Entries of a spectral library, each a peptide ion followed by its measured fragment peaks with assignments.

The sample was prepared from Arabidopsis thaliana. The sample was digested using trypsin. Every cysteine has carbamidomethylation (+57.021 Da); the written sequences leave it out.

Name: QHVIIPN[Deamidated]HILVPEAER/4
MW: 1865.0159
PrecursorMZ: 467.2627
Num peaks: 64
157.133 63
173.128 6
175.118 20 y1
185.128 32
191.081 8
199.107 7
214.122 6
215.138 9
243.133 14
249.099 9 b2-NH3
263.154 14
263.656 15
266.125 6 b2
292.145 6 y5-H2O(2+)
301.151 47 y5(2+)
304.162 8 y2
348.165 6 b3-NH3
365.191 6 b3
374.703 9
375.199 42 y3
376.157 6
377.686 7
416.285 7
448.244 6
460.265 7 b4-H2O
461.254 12 b4-NH3
461.748 21 b8-H2O(2+)
462.246 24 b8-NH3(2+)
462.741 10
463.232 7 internal-IPN[Deamidated]H
470.753 21 b8(2+)
474.277 6
478.278 8 b4
486.228 12 y4-H2O
504.240 25 y4
506.271 32
518.290 11 b9-H2O(2+)
518.786 24 b9-NH3(2+)
525.308 5
527.298 12 b9(2+)
545.330 18
546.333 19
553.299 14
560.294 5
565.276 6
574.833 15 b10-H2O(2+)
575.329 17 b10-NH3(2+)
576.311 11 internal-PN[Deamidated]HIL
583.836 10 b10(2+)
585.311 30
601.293 39 y5
617.805 6
618.309 9
635.314 47
644.397 11
647.392 6
658.357 7
660.387 8
682.339 8
683.347 8
715.433 11
748.397 100
753.380 16
845.483 7
Confidence in the match: 0.90

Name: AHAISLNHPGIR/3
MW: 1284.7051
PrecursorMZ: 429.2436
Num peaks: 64
157.133 16 internal-AI-CO
164.082 2
166.061 10
173.128 4 internal-IS-CO
175.119 16 y1
181.108 18 a2
185.128 7 internal-AI
185.165 45
192.077 19
201.123 3 internal-IS
209.103 57 b2
213.160 12
221.642 13 y4(2+)
246.122 4
254.150 3 internal-AIS-H2O
270.182 3
272.161 5 internal-AIS
280.140 19 b3
290.172 4 y5(2+)
345.224 9 y3
347.192 3 y6(2+)
359.029 15
373.206 2
393.225 6 b4
399.889 5
400.221 5
403.735 2 y7(2+)
404.188 3
405.563 13 y11(3+)
405.898 15 y11(3+) isotope
409.224 3
417.563 4
417.898 6
422.725 3 b8(2+)
423.230 3
423.571 2 precursor-NH3(3+)
423.903 4
425.251 8 y4-NH3
438.739 7 y8-NH3(2+)
442.277 87 y4
447.251 15 y8(2+)
462.246 4 b5-H2O
480.257 4 b5
495.283 3 y9-NH3(2+)
503.793 8 y9(2+)
517.272 7
530.801 5 y10-NH3(2+)
539.312 13 y10(2+)
539.813 15 y10(2+) isotope
575.329 3 b6-H2O
579.336 11 y5
588.309 4
593.341 4 b6
607.802 3
608.350 3
628.309 3
636.346 8
645.331 100
693.379 13 y6
707.383 9 b7
744.400 11
806.461 5 y7
876.469 4 y8-NH3
893.493 20 y8
Confidence in the match: 0.99